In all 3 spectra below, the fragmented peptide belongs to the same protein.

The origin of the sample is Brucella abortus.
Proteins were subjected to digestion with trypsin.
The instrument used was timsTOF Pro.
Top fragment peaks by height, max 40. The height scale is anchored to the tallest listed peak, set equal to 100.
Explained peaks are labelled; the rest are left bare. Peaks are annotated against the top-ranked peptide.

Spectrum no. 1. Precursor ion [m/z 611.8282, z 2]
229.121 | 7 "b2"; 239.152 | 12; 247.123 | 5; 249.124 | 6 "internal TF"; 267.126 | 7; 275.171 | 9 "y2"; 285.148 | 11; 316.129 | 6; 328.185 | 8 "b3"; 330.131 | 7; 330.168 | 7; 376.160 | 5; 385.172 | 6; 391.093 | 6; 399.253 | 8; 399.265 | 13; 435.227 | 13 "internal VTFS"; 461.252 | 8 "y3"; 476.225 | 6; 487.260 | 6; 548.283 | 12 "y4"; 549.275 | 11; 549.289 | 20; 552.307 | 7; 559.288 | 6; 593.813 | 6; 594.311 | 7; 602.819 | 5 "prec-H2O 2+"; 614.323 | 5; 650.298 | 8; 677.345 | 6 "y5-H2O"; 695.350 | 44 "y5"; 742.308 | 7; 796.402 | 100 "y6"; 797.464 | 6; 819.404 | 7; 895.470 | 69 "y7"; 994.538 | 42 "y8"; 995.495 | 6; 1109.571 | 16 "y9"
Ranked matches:
1. LDVVTFSWQK, probability 0.99

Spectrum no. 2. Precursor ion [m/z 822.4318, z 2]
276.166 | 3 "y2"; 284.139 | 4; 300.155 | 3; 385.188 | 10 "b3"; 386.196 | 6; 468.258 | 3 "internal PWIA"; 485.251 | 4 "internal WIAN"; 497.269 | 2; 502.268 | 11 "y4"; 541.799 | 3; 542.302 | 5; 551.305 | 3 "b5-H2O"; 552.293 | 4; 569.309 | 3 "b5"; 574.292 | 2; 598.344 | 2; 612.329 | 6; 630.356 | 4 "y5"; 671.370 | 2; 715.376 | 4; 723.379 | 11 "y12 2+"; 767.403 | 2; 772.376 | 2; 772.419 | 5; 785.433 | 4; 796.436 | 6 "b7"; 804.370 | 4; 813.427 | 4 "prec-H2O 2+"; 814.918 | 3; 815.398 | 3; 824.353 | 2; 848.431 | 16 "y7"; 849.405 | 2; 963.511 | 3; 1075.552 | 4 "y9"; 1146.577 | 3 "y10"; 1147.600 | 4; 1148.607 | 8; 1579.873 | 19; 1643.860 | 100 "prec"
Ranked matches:
1. TPWIANLAM[+15.9949]KPETR, probability 0.99

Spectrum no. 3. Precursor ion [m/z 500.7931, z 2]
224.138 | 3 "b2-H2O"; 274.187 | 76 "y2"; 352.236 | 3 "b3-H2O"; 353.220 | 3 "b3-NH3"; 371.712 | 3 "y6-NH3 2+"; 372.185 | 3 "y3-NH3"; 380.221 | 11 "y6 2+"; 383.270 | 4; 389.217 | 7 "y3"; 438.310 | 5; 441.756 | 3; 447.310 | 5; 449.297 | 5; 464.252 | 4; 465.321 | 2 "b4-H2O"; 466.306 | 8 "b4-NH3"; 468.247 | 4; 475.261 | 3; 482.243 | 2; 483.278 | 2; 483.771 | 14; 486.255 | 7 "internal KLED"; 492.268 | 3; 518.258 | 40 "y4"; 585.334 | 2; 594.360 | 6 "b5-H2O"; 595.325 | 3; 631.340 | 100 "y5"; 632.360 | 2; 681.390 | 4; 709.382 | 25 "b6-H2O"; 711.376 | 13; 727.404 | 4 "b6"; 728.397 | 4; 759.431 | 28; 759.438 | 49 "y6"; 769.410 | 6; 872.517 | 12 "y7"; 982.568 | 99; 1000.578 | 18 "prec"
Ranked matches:
1. QLKLEDVR, probability 0.99

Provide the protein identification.
phosphoserine transaminase (serC, Q57BJ3).

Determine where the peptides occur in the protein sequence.
QLKLEDVR (112-119), LDVVTFSWQK (185-194), TPWIANLAMKPETR (291-304).

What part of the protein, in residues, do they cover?
The covered part amounts to 32 of 391 residues (8%).